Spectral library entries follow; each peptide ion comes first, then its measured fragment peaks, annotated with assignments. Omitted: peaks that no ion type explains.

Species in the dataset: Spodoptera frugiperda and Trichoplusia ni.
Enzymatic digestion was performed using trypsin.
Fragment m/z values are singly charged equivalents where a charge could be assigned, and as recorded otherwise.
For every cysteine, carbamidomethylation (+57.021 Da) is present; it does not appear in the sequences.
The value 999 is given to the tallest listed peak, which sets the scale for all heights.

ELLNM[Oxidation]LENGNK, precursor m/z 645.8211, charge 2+
129.102  672 [y1-H2O], 130.086  332 [y1-NH3], 147.113  373 [y1], 215.139  999 [a2], 243.134  480 [b2], 432.220  268 [y4], 561.264  264 [y5], 674.353  267 [y6], 871.428  231 [y8-CH4SO], 935.426  191 [y8]
Reliability: 99%

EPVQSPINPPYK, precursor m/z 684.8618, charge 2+
129.102  94 [y1-H2O], 136.076  115 [immonium Y], 147.113  92 [y1], 199.108  103 [a2], 209.092  195 [b2-H2O], 325.187  254 [internal PVQ], 407.229  148 [y3], 504.283  999 [y4], 523.252  90 [b5-H2O], 601.297  98 [y5-NH3],
618.324  198 [y5], 828.461  357 [y7], 915.494  243 [y8], 1026.527  85 [y9-NH3]
Reliability: 99%

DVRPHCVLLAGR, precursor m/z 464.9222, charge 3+
110.072  999 [immonium H], 133.043  688 [immonium C(cam)], 158.092  249 [y1-NH3], 175.119  599 [y1], 187.108  297 [a2], 303.175  364 [y3], 416.261  752 [y4], 529.346  923 [y5], 577.320  684 [a5], 605.316  635 [b5],
628.416  321 [y6], 737.351  715 [a6], 765.345  784 [b6]
Reliability: 99%

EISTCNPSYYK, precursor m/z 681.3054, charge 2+
129.102  999 [y1-H2O], 130.086  181 [y1-NH3], 136.076  219 [immonium Y], 147.113  448 [y1], 215.139  869 [a2], 243.134  91 [b2], 310.176  298 [y2], 657.326  406 [y5], 931.397  127 [y7], 1119.477  197 [y9]
Reliability: 99%

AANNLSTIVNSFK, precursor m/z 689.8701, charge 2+
115.087  311 [a2], 120.081  698 [immonium F], 129.102  379 [y1-H2O], 130.086  254 [y1-NH3], 143.082  285 [b2], 147.113  470 [y1], 186.087  175 [internal AN], 200.139  152 [internal NL-CO], 228.134  140 [internal NL], 229.093  404 [internal NN],
257.125  168 [b3], 284.160  200 [internal LST-H2O], 294.181  216 [y2], 302.173  148 [internal LST], 342.176  215 [internal NNL], 354.140  217 [b4-NH3], 371.165  159 [b4], 381.213  271 [y3], 484.250  251 [b5], 495.258  457 [y4],
594.326  450 [y5], 707.407  174 [y6], 808.458  351 [y7], 895.489  999 [y8], 1008.577  174 [y9]
Reliability: 99%

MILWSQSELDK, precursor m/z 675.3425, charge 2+
129.102  95 [y1-H2O], 130.086  57 [y1-NH3], 147.113  114 [y1], 159.092  139 [immonium W], 216.098  63 [internal SQ], 217.081  62 [internal SE], 217.137  999 [a2], 245.132  452 [b2], 262.140  83 [y2], 272.176  93 [internal LW-CO],
300.171  71 [internal LW], 358.216  64 [b3], 375.225  77 [y3], 504.266  50 [y4], 591.297  120 [y5], 806.388  342 [y7], 992.466  227 [y8], 1105.551  171 [y9]
Reliability: 99%